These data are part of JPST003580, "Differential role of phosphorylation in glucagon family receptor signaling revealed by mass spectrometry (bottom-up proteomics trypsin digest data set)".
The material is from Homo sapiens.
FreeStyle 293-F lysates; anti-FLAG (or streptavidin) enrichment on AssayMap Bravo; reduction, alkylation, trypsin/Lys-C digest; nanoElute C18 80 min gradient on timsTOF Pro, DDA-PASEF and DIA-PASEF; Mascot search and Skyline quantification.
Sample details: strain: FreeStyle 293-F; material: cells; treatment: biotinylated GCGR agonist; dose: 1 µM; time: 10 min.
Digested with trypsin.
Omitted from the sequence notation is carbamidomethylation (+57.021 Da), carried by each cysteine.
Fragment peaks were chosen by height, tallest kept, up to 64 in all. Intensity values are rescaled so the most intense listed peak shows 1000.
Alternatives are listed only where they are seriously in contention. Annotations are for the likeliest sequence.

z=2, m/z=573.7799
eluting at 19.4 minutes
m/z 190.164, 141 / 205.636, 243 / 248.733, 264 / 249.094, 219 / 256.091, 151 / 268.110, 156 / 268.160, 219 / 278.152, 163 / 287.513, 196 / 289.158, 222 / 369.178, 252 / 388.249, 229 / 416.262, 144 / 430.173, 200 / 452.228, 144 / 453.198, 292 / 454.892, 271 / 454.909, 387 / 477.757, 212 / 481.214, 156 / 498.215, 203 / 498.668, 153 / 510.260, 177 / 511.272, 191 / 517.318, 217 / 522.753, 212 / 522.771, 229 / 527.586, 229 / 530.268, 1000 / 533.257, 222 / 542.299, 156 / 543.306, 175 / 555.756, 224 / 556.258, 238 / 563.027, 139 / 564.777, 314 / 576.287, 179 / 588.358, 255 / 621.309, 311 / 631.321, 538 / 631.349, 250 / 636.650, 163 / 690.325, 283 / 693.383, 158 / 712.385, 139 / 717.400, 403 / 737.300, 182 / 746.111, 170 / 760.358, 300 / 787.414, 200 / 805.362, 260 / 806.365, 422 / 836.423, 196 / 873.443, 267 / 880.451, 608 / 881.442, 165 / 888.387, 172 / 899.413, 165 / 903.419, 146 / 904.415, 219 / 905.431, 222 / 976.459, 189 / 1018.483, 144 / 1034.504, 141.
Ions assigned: {"b(2)-H2O": 249.09, "y(3)": 416.26, "b(3)": 430.17, "y(4)": 517.32, "prec-H2O 2+": 564.78, "y(5)": 588.36, "y(6)": 717.40, "y(7)": 880.45}
First choice: EHYEATIQR
How sure: confident, 99%
Mods: none
Explained intensity: 16%
Bond coverage: 5 of 8
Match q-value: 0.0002
Protein match: Centrosomal protein of 131 kDa (CEP131, Q9UPN4)
Species: Homo sapiens
Measured neutral mass: 1145.545 Da